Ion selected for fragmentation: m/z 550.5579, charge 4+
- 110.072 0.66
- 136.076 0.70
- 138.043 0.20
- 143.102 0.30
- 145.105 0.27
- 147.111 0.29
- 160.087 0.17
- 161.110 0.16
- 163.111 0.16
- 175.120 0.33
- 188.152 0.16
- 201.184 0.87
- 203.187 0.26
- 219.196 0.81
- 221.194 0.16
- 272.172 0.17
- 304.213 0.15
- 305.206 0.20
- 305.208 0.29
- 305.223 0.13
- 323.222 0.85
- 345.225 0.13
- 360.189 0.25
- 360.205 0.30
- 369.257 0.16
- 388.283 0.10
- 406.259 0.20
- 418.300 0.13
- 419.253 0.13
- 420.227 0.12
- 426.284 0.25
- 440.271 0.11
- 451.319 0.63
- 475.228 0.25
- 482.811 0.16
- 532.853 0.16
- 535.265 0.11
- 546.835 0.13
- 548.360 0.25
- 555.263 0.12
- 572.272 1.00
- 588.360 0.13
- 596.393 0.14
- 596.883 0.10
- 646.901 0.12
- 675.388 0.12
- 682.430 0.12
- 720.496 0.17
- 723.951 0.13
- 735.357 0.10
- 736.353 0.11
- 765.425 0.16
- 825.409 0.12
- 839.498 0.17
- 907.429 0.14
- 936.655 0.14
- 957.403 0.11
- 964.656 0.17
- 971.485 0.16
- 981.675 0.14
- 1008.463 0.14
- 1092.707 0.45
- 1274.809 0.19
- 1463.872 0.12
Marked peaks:
| m/z | ion |
|---|---|
| 175.120 | y(1) +R |
| 360.205 | y(3) +GQ |
| 475.228 | y(4) +D |
| 572.272 | y(5) +P |
| 735.357 | y(6) +Y |
| 907.429 | y(8) +AT |
| 1008.463 | y(9) +T |
| 369.257 | b(1)^2 +[iTRAQ8plex]-K[iTRAQ8plex] |
| 426.284 | b(2)^2 +N |
| 964.656 | b(3) +L |
| 1092.707 | b(4) +Q |
| 596.393 | b(5)^2 +V |
| 646.901 | b(6)^2 +T |
| 682.430 | b(7)^2 +A |
| 555.263 | y(5)-NH3 |
| 1274.809 | b(6)-H2O |
| 723.951 | b(8)-H2O^2 |
| 936.655 | a(3) |
| 136.076 | imm. Y |
Proposed sequence: [iTRAQ8plex]-K[iTRAQ8plex]NLQVTATYPDGQR
Assignment confidence: very strong
Other candidates: n/a
Calculated monoisotopic mass: 2198.2269 Da; Share of listed intensity explained: 32%; Bonds covered: 12 of 13; Observed mass: 2198.202 Da; Peptide ends: one end was not made by the enzyme; Residues whose order the peaks leave open: G12-Q13

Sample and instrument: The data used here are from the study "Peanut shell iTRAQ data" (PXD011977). Organism of origin: Arachis hypogaea. Recorded for this sample: run type: fraction series; material: shell; extract: high-pH reversed-phase peptide fraction; itraq channels: mixed treatment conditions. Protease: trypsin. MS used: TripleTOF 5600.